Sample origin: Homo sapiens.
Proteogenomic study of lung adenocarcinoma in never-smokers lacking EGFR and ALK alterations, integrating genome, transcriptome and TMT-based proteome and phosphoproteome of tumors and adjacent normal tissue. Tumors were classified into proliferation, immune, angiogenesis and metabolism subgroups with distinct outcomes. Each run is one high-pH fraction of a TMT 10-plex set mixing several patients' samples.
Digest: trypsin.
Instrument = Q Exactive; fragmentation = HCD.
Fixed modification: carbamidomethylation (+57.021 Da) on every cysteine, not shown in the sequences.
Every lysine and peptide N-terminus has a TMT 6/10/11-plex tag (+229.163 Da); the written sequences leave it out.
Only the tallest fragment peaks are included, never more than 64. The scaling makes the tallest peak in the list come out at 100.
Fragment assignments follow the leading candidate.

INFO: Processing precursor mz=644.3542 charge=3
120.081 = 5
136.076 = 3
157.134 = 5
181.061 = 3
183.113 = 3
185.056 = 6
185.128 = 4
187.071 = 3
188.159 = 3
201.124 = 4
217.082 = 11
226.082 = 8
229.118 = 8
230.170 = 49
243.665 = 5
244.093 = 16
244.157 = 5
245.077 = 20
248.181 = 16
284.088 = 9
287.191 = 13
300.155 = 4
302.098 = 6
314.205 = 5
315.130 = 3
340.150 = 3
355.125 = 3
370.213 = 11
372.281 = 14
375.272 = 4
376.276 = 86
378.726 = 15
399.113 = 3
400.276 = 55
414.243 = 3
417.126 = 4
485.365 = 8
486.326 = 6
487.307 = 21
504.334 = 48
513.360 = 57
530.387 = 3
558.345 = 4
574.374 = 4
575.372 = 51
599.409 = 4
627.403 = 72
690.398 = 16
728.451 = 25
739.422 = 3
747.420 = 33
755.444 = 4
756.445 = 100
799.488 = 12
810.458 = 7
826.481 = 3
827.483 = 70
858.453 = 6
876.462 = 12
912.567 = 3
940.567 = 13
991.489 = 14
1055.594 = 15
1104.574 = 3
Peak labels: 157.13 (int. AL-CO); 185.13 (int. AL); 187.07 (int. EG); 201.12 (int. LD-CO); 217.08 (int. DE-CO); 226.08 (int. NE-H2O); 229.12 (int. LD); 230.17 (whole tag); 244.09 (int. NE); 244.16 (y2-NH3^2+); 245.08 (int. DE); 284.09 (int. DEG-H2O); 287.19 (b1); 300.16 (int. ALD); 302.10 (int. DEG); 315.13 (int. NEA); 372.28 (a2); 376.28 (y1); 400.28 (b2); 417.13 (int. DEGD); 485.37 (a3); 486.33 (y2-H2O); 487.31 (y2-NH3); 504.33 (y2); 513.36 (b3); 558.35 (y3-NH3); 575.37 (y3); 599.41 (a4); 627.40 (b4); 690.40 (y4); 728.45 (a5); 739.42 (b5-NH3); 747.42 (y5); 756.45 (b5); 799.49 (a6); 810.46 (b6-NH3); 827.48 (b6); 858.45 (y6-H2O); 876.46 (y6); 912.57 (a7); 940.57 (b7); 991.49 (y7); 1055.59 (b8); 1104.57 (y8)
Call: GLINEALDEGDAQK, probability 99%
Formula: C77[13C]8H141N19[15N]2O29; Precursor mass error: -0.3 ppm; Cleavages seen: 13 of 13; Protein match: Ras GTPase-activating-like protein IQGAP1 (IQGAP1, P46940); Position in protein: 543-556; Observed mass: 1930.041 Da; Residues whose order the peaks leave open: none